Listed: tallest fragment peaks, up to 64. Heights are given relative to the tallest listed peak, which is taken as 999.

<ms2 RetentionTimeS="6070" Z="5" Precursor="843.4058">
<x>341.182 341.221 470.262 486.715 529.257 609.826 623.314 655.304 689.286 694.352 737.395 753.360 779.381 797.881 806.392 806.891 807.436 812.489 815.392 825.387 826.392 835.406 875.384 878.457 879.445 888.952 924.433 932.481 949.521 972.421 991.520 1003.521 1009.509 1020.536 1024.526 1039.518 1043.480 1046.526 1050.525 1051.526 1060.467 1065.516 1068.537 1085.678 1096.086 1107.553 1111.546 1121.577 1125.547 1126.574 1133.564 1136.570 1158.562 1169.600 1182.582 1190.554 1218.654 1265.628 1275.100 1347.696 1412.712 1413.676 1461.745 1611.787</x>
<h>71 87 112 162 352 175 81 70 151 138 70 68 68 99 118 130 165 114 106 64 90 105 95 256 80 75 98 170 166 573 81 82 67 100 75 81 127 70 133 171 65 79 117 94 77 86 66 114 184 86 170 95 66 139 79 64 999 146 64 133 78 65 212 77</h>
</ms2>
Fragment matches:
486.715 y7(2+)
529.257 y4
655.304 int(PANDKE)
689.286 y5
753.360 b7
797.881 b15-17(2+)
806.392 b15(2+)
806.891 b15(2+)+i
972.421 y7
1050.525 b10-18
1051.526 b10-17
1068.537 b10
1107.553 b11-18
1125.547 b11
1275.100 b23(2+)
1611.787 b15
Hits: {"ESVNSHVTTLGPQNFPANDKEPWLVDFFAPWC[Carbamidomethyl]PPC[Carbamidomethyl]R": "60%", "something else": "40%"}

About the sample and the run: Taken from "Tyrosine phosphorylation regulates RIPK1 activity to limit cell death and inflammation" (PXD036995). Sample source (organism): Homo sapiens. The sample: strain: HEK293T; material: cells; genotype: overexpression of Flag-tagged human RIPK1; treatment: anti-Flag pull-down of Flag-RIPK1; extract: anti-Flag immunoprecipitate, in-gel tryptic digest. Digestion: trypsin. Recorded with HCD fragmentation (instrument: Orbitrap Fusion).